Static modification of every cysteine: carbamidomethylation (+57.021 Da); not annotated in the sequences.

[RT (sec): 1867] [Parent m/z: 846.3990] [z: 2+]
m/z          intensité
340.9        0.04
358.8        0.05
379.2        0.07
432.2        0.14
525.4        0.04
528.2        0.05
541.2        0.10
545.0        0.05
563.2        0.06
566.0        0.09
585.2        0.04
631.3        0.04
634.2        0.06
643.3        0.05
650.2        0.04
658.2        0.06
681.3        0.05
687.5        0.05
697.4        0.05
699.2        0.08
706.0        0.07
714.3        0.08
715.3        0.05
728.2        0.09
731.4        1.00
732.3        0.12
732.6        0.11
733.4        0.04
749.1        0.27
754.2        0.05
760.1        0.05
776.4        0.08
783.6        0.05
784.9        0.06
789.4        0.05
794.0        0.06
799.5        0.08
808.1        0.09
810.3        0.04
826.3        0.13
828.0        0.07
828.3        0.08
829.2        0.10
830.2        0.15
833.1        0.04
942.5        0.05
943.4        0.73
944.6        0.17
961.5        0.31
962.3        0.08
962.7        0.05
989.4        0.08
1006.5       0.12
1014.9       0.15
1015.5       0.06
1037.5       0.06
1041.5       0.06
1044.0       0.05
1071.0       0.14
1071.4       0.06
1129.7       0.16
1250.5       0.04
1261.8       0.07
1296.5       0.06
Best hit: GDSGDMSVVLPSDSLGR
Match confidence: good
Mods: none
Chemical formula: C68H114N20O28S
Share of listed intensity explained: 53%
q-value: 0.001
Precursor neutral mass: 1690.783 Da
Order not fixed by the main ion series: G1-M6, V9-L10, S12-R17
Fragment assignments:
y6: 634.2
y7: 731.4
y9: 943.4
y11: 1129.7
b6: 563.2
b7: 650.2
b8: 749.1
b10: 961.5
y7-NH3: 714.3
y8-H2O: 826.3
b6-H2O: 545.0
b9-H2O: 830.2
y4 or b5: 432.2
y7+i: 732.3
y9+i: 944.6
b10+i: 962.3

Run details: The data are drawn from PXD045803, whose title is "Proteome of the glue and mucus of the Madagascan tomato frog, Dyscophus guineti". The sample material stems from Dyscophus guineti. Experimental condition: time: adult. Digestion of the proteins employed trypsin. Instrument of acquisition: Q Exactive. MS2 resolution: low (0.5 m/z tolerance).